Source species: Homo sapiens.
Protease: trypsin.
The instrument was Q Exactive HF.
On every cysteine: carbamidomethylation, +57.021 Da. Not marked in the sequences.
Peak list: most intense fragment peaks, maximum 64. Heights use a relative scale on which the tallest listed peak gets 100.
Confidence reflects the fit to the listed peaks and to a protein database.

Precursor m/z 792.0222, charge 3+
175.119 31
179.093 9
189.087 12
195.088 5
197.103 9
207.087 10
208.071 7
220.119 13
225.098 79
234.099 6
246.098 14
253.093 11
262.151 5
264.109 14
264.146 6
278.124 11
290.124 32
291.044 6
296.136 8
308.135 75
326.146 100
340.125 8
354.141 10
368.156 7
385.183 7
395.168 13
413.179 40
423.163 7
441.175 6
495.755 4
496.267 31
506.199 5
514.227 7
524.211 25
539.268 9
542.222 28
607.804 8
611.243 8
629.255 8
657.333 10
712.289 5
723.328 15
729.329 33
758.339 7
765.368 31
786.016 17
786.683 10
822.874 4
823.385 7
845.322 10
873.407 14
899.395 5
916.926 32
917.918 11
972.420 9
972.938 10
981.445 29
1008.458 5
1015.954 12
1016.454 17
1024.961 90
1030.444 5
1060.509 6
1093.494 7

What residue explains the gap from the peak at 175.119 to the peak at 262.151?
The residue matching the gap of 87.032 is serine (S), residue mass 87.032.

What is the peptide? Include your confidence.
TSHSESTDSEVHSGGSHRPHSR [secure]

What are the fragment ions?
- y1, 175.119
- y2, 262.151
- y4, 496.267
- y9++, 495.755
- y10++, 539.268
- y11++, 607.804
- y12++, 657.333
- y14++, 765.368
- y15++, 822.874
- y16++, 873.407
- y17++, 916.926
- y18++, 981.445
- y19++, 1024.961
- y20++, 1093.494
- y20+++, 729.329
- y21+++, 758.339
- b2, 189.087
- b3, 326.146
- b4, 413.179
- b5, 542.222
- b6, 629.255
- b8, 845.322
- b8++, 423.163
- y10-NH3, 1060.509
- y18-NH3++, 972.938
- y19-H2O++, 1015.954
- y19-NH3++, 1016.454
- b3-H2O, 308.135
- b4-H2O, 395.168
- b5-H2O, 524.211
- b6-H2O, 611.243
- b7-H2O, 712.289
- a4, 385.183
- a5, 514.227
- precursor-H2O+++, 786.016
- internal SH-CO, 197.103
- internal SH-H2O, 207.087
- internal SH, 225.098
- internal HSE, 354.141
- internal SHSE, 441.175